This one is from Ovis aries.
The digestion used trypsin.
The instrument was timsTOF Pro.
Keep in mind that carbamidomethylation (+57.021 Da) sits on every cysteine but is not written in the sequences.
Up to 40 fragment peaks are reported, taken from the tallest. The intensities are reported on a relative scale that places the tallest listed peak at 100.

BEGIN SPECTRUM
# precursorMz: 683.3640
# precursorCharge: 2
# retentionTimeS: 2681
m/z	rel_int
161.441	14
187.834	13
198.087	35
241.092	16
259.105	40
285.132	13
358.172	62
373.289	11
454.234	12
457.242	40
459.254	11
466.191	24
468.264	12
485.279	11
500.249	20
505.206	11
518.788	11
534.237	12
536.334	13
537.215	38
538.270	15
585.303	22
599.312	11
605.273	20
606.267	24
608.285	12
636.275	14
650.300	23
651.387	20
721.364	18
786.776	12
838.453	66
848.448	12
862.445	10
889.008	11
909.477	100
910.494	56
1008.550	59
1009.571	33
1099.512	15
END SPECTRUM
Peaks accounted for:
241.092 b2-H2O
259.105 b2
358.172 b3
457.242 b4
536.334 y4
585.303 b6
838.453 y7
909.477 y8
1008.550 y9
Candidate sequences:
1. [Carbamyl]-SQVVAGMNYLIK - 90%
Modified residues: carbamylation on the N-terminus
Elemental formula: C60H100N16O18S
Precursor mass error: +0.9 ppm
Cleavages seen: 6 of 11